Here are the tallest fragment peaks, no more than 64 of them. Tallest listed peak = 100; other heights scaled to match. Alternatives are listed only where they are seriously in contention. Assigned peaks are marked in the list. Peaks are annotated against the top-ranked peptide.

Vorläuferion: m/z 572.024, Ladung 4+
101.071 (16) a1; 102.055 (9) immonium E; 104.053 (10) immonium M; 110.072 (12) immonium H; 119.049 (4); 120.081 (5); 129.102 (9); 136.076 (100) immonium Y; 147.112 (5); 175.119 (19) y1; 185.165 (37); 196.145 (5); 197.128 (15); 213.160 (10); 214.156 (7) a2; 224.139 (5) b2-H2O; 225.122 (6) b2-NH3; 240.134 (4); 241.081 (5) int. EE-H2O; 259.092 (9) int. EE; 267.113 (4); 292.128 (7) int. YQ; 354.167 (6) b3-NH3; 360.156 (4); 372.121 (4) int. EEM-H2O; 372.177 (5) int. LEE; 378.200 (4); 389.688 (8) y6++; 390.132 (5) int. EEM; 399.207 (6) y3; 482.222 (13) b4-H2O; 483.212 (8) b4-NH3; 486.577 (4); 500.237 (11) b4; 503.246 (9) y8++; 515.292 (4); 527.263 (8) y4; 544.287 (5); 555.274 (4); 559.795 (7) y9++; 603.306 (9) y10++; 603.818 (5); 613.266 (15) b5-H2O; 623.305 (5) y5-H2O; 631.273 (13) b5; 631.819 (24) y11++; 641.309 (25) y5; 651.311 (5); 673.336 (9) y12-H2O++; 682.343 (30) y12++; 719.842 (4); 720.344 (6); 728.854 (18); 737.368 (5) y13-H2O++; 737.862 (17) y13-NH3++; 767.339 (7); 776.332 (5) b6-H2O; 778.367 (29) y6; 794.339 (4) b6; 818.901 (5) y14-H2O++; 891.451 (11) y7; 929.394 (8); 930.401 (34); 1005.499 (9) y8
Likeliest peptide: QLEEMYQTGSLNLHNQSHR (confident)
Formula: C95H149N31O33S; Monoisotopic mass: 2284.0655 Da; Bonds covered: 14 of 18; Observed mass: 2284.067 Da; Order not fixed by the main ion series: Q1-E4, S17-H18

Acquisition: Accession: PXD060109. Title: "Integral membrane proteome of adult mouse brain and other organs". The sample is from Mus musculus. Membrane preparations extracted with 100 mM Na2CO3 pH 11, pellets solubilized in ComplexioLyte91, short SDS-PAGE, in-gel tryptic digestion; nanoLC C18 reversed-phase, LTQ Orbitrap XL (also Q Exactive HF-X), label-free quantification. Conditions of this sample: genotype: wild type; material: forebrain; extract: integral membrane fraction (carbonate-extracted); time: adult. The digestion used trypsin.